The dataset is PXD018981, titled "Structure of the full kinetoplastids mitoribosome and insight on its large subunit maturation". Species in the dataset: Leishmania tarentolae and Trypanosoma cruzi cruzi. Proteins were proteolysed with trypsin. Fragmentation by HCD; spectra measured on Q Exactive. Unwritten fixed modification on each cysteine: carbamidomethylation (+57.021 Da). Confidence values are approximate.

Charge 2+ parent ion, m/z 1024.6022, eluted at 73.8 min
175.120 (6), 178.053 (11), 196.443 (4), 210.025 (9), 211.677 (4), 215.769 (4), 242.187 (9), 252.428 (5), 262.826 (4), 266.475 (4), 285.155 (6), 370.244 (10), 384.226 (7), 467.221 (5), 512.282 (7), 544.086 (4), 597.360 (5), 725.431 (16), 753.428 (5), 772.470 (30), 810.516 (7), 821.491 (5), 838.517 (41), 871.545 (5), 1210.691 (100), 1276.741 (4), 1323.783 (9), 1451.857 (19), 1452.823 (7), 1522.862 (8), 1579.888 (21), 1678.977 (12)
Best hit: IKQVGAGAIPQNVPGTTKLR
Certainty: very high, 99%
Mods: none; Monoisotopic mass: 2047.1902 Da; Matched intensity: 80%; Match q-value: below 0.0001; Organism: Leishmania tarentolae; Order not shown by the fragments: I1-K2, G7-A8, P10-N12, P14-L19
Peak assignments:
175.120 6 y1
178.053 11 n/a
196.443 4 n/a
210.025 9 n/a
211.677 4 n/a
215.769 4 n/a
242.187 9 b2
252.428 5 n/a
262.826 4 n/a
266.475 4 n/a
285.155 6 internal-QVG
370.244 10 b3
384.226 7 n/a
467.221 5 n/a
512.282 7 n/a
544.086 4 n/a
597.360 5 n/a
725.431 16 b8
753.428 5 y15-NH3 2+
772.470 30 y7
810.516 7 a9
821.491 5 b9-NH3
838.517 41 b9
871.545 5 y8
1210.691 100 y11
1276.741 4 b13
1323.783 9 y12
1451.857 19 y14
1452.823 7 n/a
1522.862 8 y15
1579.888 21 y16
1678.977 12 y17